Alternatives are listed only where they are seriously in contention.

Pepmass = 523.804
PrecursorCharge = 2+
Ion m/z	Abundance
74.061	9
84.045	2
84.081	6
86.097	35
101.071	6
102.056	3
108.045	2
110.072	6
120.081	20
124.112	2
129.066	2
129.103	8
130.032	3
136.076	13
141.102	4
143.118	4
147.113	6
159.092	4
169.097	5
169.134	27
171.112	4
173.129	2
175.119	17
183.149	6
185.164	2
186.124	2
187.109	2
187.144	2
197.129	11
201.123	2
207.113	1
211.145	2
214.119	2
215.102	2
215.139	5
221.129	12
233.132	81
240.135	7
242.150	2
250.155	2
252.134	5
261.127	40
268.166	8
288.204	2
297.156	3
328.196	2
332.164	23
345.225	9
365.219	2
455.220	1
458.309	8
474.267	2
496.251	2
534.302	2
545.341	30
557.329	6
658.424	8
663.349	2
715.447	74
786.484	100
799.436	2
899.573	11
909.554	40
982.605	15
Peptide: M(+15.99)LAGLSIGLR - 99%
Modified residues: oxidation on M1
Share of listed intensity explained: 66%
Bond coverage: 9 of 9
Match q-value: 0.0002
Organism: Sordaria macrospora
Neutral mass: 1045.593 Da
What each peak is:
175.119	y1
288.204	y2
345.225	y3
458.309	y4
545.341	y5
658.424	y6
715.447	y7
786.484	y8
899.573	y9
261.127	b2
332.164	b3
328.196	y3-NH3
197.129	b2-CH4SO
268.166	b3-CH4SO
233.132	a2
101.071	int AG-CO
129.066	int AG
143.118	int GL-CO
171.112	int GL
173.129	int LS-CO
201.123	int LS
242.150	int LAG
86.097	Imm-L/I

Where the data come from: Organism: Sordaria macrospora. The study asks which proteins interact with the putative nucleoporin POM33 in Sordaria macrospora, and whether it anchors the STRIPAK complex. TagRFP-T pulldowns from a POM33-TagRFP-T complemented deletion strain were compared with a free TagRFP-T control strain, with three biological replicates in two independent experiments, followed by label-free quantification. Recorded for this sample: material: mycelium; medium: biomalt maize medium (BMM), liquid; time: 3 days growth; extract: anti-TagRFP-T pulldown, in-gel tryptic digest. Digest: trypsin. Instrument | Q Exactive HF. Fragments with a clear isotope pattern were recalculated as singly charged ions.